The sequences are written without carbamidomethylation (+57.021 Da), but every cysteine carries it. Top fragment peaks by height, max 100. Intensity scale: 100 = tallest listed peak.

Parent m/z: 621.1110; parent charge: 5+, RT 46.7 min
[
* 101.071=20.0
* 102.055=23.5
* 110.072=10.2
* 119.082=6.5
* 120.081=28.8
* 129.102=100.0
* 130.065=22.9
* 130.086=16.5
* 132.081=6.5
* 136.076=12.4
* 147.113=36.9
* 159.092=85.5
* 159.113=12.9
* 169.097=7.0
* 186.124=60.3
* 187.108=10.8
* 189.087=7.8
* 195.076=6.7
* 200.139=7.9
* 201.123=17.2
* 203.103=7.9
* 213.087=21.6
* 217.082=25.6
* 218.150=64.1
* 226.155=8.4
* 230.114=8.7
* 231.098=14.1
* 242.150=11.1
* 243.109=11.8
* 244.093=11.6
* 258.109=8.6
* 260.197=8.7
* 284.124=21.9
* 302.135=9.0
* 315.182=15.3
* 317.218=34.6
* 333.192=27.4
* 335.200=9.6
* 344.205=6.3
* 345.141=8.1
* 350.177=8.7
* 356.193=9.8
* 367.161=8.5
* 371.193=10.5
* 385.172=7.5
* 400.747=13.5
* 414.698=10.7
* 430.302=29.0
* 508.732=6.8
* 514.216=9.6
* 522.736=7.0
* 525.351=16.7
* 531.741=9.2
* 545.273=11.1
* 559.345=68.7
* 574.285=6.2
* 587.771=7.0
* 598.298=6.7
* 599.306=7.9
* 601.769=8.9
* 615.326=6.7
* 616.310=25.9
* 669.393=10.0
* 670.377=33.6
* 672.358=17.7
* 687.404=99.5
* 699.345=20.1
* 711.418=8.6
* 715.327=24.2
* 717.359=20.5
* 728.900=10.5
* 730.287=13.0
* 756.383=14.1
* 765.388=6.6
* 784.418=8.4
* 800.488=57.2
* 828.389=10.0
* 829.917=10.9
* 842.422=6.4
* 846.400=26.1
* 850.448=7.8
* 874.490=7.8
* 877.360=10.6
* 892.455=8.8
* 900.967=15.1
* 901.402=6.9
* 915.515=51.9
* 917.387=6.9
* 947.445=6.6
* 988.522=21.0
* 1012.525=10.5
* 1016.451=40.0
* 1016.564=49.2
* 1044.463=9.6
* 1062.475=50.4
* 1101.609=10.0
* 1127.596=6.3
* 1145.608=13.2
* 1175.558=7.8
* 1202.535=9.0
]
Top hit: VSDPKSSEADWVTDQLNQINYADHKLK
Posterior probability: 0.99
Modifications: none; Monoisotopic mass: 3100.5102 Da; Bonds covered: 14 of 26; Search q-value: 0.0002; Neutral mass: 3100.519 Da
Labelled peaks:
101.071	imm(Q)
102.055	imm(E)
110.072	imm(H)
129.102	y1-H2O
130.086	y1-NH3
136.076	imm(Y)
147.113	y1
159.092	imm(W)
159.113	a2
169.097	b2-H2O
187.108	b2
260.197	y2
284.124	b3-H2O
302.135	b3
345.141	internal TDQ
356.193	internal QLN
508.732	b10^2
525.351	y4
601.769	b11^2
672.358	y11^2
711.418	y6
728.900	y12^2
784.418	y13-NH3^2
850.448	y14^2
892.455	y15-NH3^2
900.967	y15^2
988.522	y8
1016.451	b10
1101.609	y9
1202.535	b11
Likely also present: GKFPDATETDLQELVAK (3+), giving b2 186.124, y2 218.150, y3 317.218, b3 333.192, y4 430.302, b5 545.273, y5 559.345, b6 616.310, y6 687.404, b7 717.359, y7 800.488, b8 846.400, y8 915.515, b9 947.445, y9 1016.564, b10 1062.475, y10 1145.608, b11 1175.558

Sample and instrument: The proteins underwent trypsin digestion. Data were collected on Q Exactive HF-X.